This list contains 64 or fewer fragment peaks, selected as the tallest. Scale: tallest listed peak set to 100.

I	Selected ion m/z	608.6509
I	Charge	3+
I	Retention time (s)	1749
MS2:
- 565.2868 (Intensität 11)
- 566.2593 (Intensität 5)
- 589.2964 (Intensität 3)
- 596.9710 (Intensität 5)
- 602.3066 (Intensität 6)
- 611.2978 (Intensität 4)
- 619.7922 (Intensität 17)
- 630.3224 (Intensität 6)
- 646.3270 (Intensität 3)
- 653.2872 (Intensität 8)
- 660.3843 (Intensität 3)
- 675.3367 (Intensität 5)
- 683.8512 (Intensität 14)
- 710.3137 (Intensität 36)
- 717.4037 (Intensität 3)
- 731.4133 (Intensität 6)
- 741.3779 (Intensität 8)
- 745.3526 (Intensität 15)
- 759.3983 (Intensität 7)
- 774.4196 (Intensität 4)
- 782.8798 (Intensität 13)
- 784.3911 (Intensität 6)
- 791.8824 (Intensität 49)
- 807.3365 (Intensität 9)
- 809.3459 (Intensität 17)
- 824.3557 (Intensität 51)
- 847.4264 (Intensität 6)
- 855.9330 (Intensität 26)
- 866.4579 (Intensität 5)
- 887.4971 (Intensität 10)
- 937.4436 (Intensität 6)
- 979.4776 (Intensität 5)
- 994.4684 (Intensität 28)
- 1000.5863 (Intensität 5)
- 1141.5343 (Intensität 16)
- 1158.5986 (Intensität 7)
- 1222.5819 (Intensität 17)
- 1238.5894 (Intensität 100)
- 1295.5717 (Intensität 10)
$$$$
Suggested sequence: IKTDKPFGINGSM[Dioxidation]DLR - very likely
Formula: C78H130N22O26S | Theoretical neutral mass: 1822.9247 Da | Precursor error: +3.4 ppm | Explained intensity: 73% | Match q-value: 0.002
Peak assignments:
* 566.2593 = y4
* 653.2872 = y5
* 710.3137 = y6
* 824.3557 = y7
* 937.4436 = y8
* 994.4684 = y9
* 1141.5343 = y10
* 1238.5894 = y11
* 619.7922 = y11^2+
* 683.8512 = y12^2+
* 791.8824 = y14^2+
* 855.9330 = y15^2+
* 887.4971 = b8
* 1000.5863 = b9
* 807.3365 = y7-17
* 675.3367 = y12-17^2+
* 782.8798 = y14-18^2+
* 847.4264 = y15-17^2+

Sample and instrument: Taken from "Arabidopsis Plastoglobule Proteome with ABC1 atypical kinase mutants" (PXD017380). organism=Arabidopsis thaliana. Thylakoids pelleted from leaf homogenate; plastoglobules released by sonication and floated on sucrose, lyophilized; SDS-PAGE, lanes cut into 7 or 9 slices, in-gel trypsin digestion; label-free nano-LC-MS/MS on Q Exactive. Sample details: strain: Col-0; time: 2.5 weeks growth; medium: soil, 16 hour photoperiod. Digestion was done with trypsin. The mass spectrometer used for acquisition was Q Exactive.